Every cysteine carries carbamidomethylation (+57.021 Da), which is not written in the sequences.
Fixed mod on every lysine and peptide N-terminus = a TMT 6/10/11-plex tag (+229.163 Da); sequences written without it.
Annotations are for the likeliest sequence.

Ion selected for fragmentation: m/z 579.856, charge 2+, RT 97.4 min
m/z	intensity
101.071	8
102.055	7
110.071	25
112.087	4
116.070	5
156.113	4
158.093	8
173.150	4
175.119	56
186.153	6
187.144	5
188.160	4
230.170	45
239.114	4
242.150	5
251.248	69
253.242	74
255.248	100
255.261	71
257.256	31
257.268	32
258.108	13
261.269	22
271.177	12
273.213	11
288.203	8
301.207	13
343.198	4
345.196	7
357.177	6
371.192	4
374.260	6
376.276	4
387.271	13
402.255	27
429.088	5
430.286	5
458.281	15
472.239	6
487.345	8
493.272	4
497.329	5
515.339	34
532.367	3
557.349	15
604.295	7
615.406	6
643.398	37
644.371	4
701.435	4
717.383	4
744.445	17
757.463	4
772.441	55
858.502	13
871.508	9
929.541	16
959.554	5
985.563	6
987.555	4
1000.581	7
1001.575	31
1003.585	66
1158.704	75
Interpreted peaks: y1 +R at 175.119, y2 +L at 288.203, y3 +V at 387.271, y5 +QE at 644.371, y6 +I at 757.463, y7 +T at 858.502, b1 +A at 301.207, b2 +T at 402.255, b3 +I at 515.339, b4 +Q at 643.398, b5 +E at 772.441, b6 +V at 871.508, y1-NH3 at 158.093, y2-NH3 at 271.177, b3-H2O at 497.329, a1 at 273.213, a2 at 374.260, a3 at 487.345, a4 at 615.406, a5 at 744.445, precursor at 1158.704, internal-TIQ at 343.198, internal-QEV at 357.177, internal-IQE at 371.192, internal-TIQE at 472.239, immonium Q at 101.071, immonium E at 102.055, immonium R-NH3 at 112.087, cleaved tag at 230.170
Top hit: ATIQEVLR
Confidence: almost certain, 99%
Mods: only the fixed ones; Molecular formula: C48[13C]4H92N13[15N]O15; Measured neutral mass: 1157.697 Da; Order taken from the database: none

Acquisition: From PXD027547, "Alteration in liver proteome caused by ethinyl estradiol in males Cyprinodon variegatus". Species: Cyprinodon variegatus. The sample: run type: fraction series; material: liver; sex: male; TMT mix: 5 ethinyl estradiol 100 ng/L pools and 5 solvent control (DMSO) pools; time: 7 days exposure. Digestion: trypsin. Measured on LTQ Orbitrap Elite.